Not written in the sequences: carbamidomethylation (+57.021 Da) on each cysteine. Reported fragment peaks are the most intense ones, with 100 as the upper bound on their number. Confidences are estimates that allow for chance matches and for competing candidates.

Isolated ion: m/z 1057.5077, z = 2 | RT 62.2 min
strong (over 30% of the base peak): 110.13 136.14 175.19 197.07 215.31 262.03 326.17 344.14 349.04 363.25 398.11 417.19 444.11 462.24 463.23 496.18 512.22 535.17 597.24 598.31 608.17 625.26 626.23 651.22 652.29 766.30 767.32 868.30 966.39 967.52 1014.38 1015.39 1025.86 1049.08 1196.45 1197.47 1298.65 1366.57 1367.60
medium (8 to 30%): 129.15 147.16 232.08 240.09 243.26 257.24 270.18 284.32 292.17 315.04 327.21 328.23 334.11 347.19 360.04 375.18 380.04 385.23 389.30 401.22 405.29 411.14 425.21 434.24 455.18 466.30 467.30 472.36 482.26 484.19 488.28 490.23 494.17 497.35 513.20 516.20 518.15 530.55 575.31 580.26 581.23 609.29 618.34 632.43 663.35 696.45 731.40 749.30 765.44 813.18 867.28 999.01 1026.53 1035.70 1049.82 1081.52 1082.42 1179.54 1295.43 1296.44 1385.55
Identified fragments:
- y10, 1196.45
- immonium Y, 136.14
- b3-H2O, 326.17
- b2-H2O, 197.07
- y1, 175.19
- b3, 344.14
- y8, 966.39
- y4, 535.17
- y12, 1366.57
- b5-H2O, 496.18
- y8 isotope, 967.52
- y11, 1295.43
- y5, 663.35
- y9, 1081.52
- y4-NH3, 518.15
- y11 isotope, 1296.44
Plausible peptides: {"LTELGYAAVDDTTTQQTMR": "confident, 98%"}
Monoisotopic mass: 2112.9997 Da | Matched intensity: 22% | Backbone bonds with an ion: 9 of 18 | Order not fixed by the main ion series: L1-E3, L4-A7, Q16-M18

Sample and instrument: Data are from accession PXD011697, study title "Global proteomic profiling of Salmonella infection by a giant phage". The sample was taken from Salmonella phage SPN3US. Sample conditions: material: cells; medium: M9CA medium with glucose. Enzymatic digestion was performed using trypsin. Spectra were acquired on Orbitrap Fusion Lumos. Expect fragment mass errors of up to 0.5 m/z.